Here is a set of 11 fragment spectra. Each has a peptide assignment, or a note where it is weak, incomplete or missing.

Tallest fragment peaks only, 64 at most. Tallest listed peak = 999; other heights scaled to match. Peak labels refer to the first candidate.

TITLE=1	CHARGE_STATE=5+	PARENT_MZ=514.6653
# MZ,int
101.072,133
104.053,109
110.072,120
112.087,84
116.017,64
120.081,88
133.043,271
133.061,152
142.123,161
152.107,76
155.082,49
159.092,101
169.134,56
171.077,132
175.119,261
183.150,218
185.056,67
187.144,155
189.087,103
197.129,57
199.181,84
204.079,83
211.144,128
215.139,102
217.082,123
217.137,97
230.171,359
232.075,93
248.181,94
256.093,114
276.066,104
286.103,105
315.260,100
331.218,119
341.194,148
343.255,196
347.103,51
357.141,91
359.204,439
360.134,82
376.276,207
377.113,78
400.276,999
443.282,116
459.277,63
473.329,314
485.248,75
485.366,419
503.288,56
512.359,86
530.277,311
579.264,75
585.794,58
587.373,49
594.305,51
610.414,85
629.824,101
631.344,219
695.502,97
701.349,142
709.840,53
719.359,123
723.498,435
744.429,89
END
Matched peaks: none
Peptide matches: unidentified

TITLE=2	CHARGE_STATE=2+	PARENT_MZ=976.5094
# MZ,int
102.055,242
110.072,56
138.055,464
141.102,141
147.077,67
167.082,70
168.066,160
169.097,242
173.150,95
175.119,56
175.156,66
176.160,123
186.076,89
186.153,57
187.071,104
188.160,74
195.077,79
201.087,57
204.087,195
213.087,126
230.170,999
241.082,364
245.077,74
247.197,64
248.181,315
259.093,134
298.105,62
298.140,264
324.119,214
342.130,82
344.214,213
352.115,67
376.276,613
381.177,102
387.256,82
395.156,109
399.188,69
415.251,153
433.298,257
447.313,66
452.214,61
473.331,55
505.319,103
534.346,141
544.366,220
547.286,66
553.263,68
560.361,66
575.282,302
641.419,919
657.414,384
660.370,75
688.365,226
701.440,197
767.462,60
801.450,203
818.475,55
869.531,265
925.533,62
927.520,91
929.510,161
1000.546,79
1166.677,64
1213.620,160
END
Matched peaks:
* 376.28 = y1 +K[TMT6plex]
* 447.31 = y2 +A
* 544.37 = y3 +P
* 641.42 = y4 +P
* 344.21 = b1 +[TMT6plex]-N
* 415.25 = b2 +A
* 575.28 = b3 +C[Carbamidomethyl]
* 688.37 = b4 +I
* 801.45 = b5 +L
* 929.51 = b6 +Q
* 1000.55 = b7 +A
* 767.46 = y6-H3PO4
* 925.53 = y8-H3PO4
* 1166.68 = y10-H3PO4
* 1213.62 = b10-H3PO4
* 387.26 = a2
* 547.29 = a3
* 660.37 = a4
* 927.52 = parent-H3PO4(2+)
* 230.17 = tag ion
Peptide matches:
* [TMT6plex]-NAC[Carbamidomethyl]ILQASGS[Phospho]PPAK[TMT6plex]: high
* [TMT6plex]-NAC[Carbamidomethyl]ILQAS[Phospho]GSPPAK[TMT6plex]: very low
Same sequence; the site is what is uncertain.
Bonds covered: 11 of 13

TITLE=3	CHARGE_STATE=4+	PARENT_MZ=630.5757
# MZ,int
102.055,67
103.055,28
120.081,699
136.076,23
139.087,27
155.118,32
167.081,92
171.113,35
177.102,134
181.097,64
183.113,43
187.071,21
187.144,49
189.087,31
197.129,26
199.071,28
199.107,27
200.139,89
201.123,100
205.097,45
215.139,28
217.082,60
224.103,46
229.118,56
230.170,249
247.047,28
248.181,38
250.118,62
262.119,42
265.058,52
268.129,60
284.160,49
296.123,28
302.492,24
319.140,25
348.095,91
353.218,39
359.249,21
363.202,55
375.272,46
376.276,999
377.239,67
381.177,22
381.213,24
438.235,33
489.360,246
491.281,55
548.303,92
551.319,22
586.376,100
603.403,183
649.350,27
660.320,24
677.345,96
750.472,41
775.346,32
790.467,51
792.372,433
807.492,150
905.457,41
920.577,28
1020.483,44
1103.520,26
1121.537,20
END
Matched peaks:
* 376.28 = y1 +K[TMT6plex]
* 489.36 = y2 +I
* 603.40 = y3 +N
* 750.47 = y4 +F
* 807.49 = y5 +G
* 920.58 = y6 +L
* 377.24 = b1 +[TMT6plex]-F
* 491.28 = b2 +N
* 548.30 = b3 +G
* 677.35 = b4 +E
* 792.37 = b5 +D
* 905.46 = b6 +I
* 1020.48 = b7 +D
* 1121.54 = b8 +T
* 359.25 = y1-NH3
* 586.38 = y3-NH3
* 790.47 = y5-NH3
* 660.32 = b4-NH3
* 775.35 = b5-NH3
* 1103.52 = b8-H2O
* 649.35 = a4
* 171.11 = int(LG)
* 177.10 = int(GF-CO)
* 181.10 = int(PT-H2O)
* 187.07 = int(GE)
* 187.14 = int(TI-CO)
* 189.09 = int(DT-CO)
* 197.13 = int(TI-H2O)
* 199.07 = int(DT-H2O)
* 199.11 = int(PT)
* 201.12 = int(DI-CO)
* 205.10 = int(GF)
* 215.14 = int(TI)
* 217.08 = int(DT)
* 229.12 = int(DI)
* 247.05 = int(S[Phospho]P-H2O)
* 262.12 = int(FN)
* 265.06 = int(S[Phospho]P)
* 319.14 = int(GFN)
* 102.06 = imm. E
* 120.08 = imm. F
* 230.17 = tag ion
Peptide matches:
* [TMT6plex]-FNGEDIDTIS[Phospho]PTLGFNIK[TMT6plex]: high
Bonds covered: 14 of 17

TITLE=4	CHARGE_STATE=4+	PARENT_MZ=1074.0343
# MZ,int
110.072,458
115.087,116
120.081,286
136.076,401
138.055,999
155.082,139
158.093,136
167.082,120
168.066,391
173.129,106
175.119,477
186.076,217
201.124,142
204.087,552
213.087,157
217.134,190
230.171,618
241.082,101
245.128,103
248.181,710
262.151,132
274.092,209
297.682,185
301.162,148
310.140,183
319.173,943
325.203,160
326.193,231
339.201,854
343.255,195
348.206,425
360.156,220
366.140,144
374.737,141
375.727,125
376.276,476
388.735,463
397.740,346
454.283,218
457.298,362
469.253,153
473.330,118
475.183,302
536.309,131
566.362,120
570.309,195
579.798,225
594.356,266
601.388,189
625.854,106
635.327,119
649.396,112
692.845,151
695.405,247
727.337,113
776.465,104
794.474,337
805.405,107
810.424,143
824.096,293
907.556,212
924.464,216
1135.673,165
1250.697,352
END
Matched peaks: none
Peptide matches: no peptide assigned

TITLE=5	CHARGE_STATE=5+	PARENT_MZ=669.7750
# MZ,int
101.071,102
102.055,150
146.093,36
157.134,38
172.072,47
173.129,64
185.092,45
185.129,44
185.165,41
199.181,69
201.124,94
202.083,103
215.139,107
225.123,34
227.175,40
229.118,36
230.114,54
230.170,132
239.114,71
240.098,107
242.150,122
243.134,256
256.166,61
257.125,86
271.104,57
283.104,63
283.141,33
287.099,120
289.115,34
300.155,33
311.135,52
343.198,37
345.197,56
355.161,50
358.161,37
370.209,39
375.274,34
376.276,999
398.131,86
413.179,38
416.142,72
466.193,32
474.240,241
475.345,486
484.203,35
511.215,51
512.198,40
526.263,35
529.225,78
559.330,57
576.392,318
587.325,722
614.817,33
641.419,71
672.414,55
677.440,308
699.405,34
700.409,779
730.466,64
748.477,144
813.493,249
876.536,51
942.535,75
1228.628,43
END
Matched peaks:
* 376.28 = y1 +K[TMT6plex]
* 475.35 = y2 +V
* 576.39 = y3 +T
* 677.44 = y4 +T
* 748.48 = y5 +A
* 876.54 = y6 +Q
* 345.20 = b1 +[TMT6plex]-D
* 474.24 = b2 +E
* 587.33 = b3 +L
* 700.41 = b4 +I
* 813.49 = b5 +L
* 942.54 = b6 +E
* 1228.63 = b9 +GND
* 672.41 = a4
* 157.13 = int(AL-CO)
* 172.07 = int(GN)
* 173.13 = int(TV-CO)
* 185.13 = int(AL)
* 199.18 = int(LI-CO)
* 201.12 = int(TV)
* 202.08 = int(SN)
* 215.14 = int(EL-CO)
* 225.12 = int(EL-H2O)
* 227.18 = int(LI)
* 229.12 = int(DI)
* 230.11 = int(SAA)
* 242.15 = int(IQ)
* 243.13 = int(EL)
* 256.17 = int(AAL)
* 257.13 = int(QQ)
* 271.10 = int(SNS-H2O)
* 287.10 = int(GND)
* 289.12 = int(SNS)
* 300.16 = int(LEG)
* 343.20 = int(SAAL)
* 358.16 = int(DIE)
* 370.21 = int(IQQ)
* 416.14 = int(EGND)
* 101.07 = imm. Q
* 102.06 = imm. E
* 230.17 = tag ion
Peptide matches:
* [TMT6plex]-DELILEGNDIELVSNSAALIQQATTVK[TMT6plex] selected as M+2: very high
Bonds covered: 13 of 26

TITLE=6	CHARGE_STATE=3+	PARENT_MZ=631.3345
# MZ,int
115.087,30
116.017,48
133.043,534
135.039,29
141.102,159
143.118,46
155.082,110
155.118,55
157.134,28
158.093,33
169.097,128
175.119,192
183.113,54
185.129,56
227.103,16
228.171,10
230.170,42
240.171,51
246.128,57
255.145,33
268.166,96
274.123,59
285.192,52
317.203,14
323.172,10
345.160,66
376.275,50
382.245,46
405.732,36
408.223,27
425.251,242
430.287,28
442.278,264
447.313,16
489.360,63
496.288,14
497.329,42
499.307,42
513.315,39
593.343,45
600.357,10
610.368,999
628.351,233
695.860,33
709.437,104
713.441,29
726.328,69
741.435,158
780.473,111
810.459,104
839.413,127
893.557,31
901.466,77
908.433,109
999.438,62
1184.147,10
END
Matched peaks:
* 175.12 = y1 +R
* 442.28 = y4 +PGI
* 513.32 = y5 +A
* 610.37 = y6 +P
* 709.44 = y7 +V
* 780.47 = y8 +A
* 893.56 = y9 +L
* 317.20 = b1 +[TMT6plex]-S
* 430.29 = b2 +L
* 726.33 = b4 +S[Phospho]E
* 839.41 = b5 +L
* 999.44 = b6 +C[Carbamidomethyl]
* 158.09 = y1-NH3
* 425.25 = y4-NH3
* 496.29 = y5-NH3
* 593.34 = y6-NH3
* 499.31 = b3-H3PO4
* 628.35 = b4-H3PO4
* 741.44 = b5-H3PO4
* 901.47 = b6-H3PO4
* 141.10 = int(PA-CO)
* 155.08 = int(PG)
* 157.13 = int(LA-CO)
* 169.10 = int(PA)
* 185.13 = int(LA)
* 246.13 = int(LC[Carbamidomethyl]-CO)
* 268.17 = int(AVP)
* 274.12 = int(LC[Carbamidomethyl])
* 323.17 = int(PAPG)
* 345.16 = int(C[Carbamidomethyl]LA)
* 133.04 = imm. C(cam)
* 230.17 = tag ion
Peptide matches:
* [TMT6plex]-SLS[Phospho]ELC[Carbamidomethyl]LAVPAPGIR: very high
Bonds covered: 11 of 14

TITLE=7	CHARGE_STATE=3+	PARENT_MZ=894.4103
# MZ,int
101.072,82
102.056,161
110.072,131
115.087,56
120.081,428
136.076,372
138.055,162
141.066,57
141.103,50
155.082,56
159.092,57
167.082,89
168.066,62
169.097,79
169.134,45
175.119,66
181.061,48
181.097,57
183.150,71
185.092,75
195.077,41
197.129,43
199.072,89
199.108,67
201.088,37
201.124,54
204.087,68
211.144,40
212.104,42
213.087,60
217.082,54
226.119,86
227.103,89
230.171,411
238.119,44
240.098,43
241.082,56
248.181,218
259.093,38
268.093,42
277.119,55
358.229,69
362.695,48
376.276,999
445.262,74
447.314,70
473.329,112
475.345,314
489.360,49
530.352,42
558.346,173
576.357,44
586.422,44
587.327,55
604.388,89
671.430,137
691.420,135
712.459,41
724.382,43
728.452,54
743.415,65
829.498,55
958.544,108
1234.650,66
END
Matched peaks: none
Peptide matches: unidentified

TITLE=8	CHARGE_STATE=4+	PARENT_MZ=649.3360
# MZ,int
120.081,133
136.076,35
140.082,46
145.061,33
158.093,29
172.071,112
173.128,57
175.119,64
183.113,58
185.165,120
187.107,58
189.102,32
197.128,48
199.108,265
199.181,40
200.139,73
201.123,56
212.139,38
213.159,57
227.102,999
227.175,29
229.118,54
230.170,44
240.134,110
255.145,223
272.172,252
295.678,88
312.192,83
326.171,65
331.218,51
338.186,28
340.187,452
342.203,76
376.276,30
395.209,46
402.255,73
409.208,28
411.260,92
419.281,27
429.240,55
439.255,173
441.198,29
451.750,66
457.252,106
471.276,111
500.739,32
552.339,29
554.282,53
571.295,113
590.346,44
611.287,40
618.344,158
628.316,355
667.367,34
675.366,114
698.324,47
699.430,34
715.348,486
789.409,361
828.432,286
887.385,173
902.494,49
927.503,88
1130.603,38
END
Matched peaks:
* 175.12 = y1 +R
* 272.17 = y2 +P
* 457.25 = y4 +GQ
* 571.30 = y5 +N
* 628.32 = y6 +G
* 715.35 = y7 +S
* 828.43 = y8 +I
* 927.50 = y9 +V
* 331.22 = b1 +[TMT6plex]-T
* 402.26 = b2 +A
* 887.39 = b6
* 158.09 = y1-NH3
* 255.15 = y2-NH3
* 611.29 = y6-NH3
* 471.28 = b3-H3PO4
* 618.34 = b4-H3PO4
* 675.37 = b5-H3PO4
* 789.41 = b6-H3PO4
* 902.49 = b7-H3PO4
* 1130.60 = b9-H3PO4
* 145.06 = int(SG)
* 172.07 = int(GN)
* 173.13 = int(IS-CO)
* 183.11 = int(IS-H2O)
* 185.17 = int(IV-CO)
* 197.13 = int(VP)
* 199.11 = int(PE-CO)
* 199.18 = int(IL-CO)
* 201.12 = int(IS)
* 213.16 = int(IV)
* 227.10 = int(PE)
* 227.18 = int(IL)
* 229.12 = int(LD)
* 326.17 = int(VPE)
* 340.19 = int(PEI)
* 342.20 = int(ILD)
* 439.26 = int(VPEI)
* 441.20 = int(DVPE)
* 552.34 = int(PEIVI)
* 120.08 = imm. F
* 230.17 = tag ion
Peptide matches:
* [TMT6plex]-TAS[Phospho]FGNILDVPEIVISGNGQPR selected as M+1: very high
Bonds covered: 11 of 21

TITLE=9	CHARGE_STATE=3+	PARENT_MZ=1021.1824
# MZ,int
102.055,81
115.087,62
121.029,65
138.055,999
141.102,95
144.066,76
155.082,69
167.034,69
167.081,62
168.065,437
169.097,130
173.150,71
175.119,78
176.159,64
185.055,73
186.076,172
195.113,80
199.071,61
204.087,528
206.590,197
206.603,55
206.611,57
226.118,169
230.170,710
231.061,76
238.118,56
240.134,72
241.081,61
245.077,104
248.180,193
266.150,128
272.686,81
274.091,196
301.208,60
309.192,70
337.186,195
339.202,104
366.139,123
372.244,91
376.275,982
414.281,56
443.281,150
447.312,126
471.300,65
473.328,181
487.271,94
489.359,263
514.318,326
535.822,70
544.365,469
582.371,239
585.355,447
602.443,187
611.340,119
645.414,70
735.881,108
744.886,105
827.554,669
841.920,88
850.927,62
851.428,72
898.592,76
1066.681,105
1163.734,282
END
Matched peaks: none
Peptide matches: none found

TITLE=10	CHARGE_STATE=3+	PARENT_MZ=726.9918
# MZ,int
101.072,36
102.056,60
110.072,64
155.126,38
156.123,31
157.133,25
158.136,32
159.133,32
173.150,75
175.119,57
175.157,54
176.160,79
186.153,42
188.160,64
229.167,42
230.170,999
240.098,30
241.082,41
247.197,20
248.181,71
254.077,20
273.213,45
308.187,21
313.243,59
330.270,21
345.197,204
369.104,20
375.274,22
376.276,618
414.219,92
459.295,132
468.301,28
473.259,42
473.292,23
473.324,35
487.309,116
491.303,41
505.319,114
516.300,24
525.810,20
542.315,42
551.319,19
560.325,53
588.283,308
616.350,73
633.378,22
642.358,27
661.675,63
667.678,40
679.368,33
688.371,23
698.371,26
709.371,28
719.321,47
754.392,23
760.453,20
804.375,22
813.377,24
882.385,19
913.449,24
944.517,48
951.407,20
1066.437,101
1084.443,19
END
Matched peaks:
* 376.28 = y1 +K[TMT6plex]
* 491.30 = y2 +D
* 345.20 = b1 +[TMT6plex]-D
* 473.26 = b2 +Q
* 588.28 = b3 +D
* 719.32 = b4 +M
* 882.39 = b5 +Y
* 473.29 = y2-H2O
* 560.33 = y3-H3PO4
* 459.30 = y4-H3PO4(2+)
* 951.41 = b6-H3PO4
* 1066.44 = b7-H3PO4
* 101.07 = imm. Q
* 230.17 = tag ion
Peptide matches:
* [TMT6plex]-DQDMYS[Phospho]DK[TMT6plex]S[Phospho]DK[TMT6plex]: very high
Bonds covered: 7 of 10

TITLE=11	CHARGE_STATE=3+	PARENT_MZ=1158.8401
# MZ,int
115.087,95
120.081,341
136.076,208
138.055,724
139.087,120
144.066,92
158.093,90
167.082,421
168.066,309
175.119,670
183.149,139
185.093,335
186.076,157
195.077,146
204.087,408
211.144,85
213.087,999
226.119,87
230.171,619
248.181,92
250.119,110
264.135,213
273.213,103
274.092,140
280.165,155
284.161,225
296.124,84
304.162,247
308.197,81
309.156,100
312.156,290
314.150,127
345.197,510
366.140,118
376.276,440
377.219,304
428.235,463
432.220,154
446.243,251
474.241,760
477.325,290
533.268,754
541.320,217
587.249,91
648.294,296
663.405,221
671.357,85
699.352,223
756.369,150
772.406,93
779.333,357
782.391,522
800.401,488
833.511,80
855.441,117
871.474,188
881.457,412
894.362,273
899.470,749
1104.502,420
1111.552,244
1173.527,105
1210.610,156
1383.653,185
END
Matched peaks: none
Peptide matches: no reliable match

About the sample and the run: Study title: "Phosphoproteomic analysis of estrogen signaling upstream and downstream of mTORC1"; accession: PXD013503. Organism(s): Homo sapiens. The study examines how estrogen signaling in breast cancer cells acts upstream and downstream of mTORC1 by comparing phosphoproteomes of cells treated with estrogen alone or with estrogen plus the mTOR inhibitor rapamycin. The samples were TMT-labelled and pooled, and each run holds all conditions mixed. The mass spectrometer was Q Exactive.